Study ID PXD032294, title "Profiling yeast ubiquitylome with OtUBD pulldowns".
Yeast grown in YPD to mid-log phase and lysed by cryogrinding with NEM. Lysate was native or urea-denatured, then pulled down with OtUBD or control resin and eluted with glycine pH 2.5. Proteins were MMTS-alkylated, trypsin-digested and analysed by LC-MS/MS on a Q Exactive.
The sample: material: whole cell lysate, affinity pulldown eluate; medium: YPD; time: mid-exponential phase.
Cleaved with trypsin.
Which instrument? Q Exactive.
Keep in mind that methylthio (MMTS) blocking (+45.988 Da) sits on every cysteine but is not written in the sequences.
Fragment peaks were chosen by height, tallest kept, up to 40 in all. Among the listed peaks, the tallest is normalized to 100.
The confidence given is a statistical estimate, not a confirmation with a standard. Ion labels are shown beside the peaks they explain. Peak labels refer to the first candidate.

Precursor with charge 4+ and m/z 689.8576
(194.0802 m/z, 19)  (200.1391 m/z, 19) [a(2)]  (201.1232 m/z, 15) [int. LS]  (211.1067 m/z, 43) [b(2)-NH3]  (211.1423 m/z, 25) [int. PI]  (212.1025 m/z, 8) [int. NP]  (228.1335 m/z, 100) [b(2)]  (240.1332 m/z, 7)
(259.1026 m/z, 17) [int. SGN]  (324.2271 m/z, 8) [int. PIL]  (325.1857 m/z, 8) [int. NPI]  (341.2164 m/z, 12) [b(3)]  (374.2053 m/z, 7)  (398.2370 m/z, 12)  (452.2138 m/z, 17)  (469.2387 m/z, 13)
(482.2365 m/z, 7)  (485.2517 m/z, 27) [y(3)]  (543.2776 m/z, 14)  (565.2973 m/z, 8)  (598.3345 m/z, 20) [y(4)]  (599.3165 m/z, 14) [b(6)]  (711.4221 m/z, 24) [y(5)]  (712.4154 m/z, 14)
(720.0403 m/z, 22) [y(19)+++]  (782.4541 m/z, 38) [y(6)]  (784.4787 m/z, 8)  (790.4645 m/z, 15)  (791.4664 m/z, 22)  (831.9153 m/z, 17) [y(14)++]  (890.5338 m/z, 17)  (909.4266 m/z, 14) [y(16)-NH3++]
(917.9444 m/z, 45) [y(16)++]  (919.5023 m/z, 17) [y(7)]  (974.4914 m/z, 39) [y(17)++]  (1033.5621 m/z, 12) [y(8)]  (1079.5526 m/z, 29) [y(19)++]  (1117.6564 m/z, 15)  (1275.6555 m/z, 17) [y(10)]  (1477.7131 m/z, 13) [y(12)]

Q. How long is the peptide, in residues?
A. Peptide length = 25 residues.

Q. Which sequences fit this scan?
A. VQLSGNPILGDGKSDNQNHALIFYR (0.99)

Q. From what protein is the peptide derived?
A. 1,3-beta-glucan synthase component FKS1 (FKS1, P38631), residues 1070 to 1094; number of other genes with the same peptide: 1.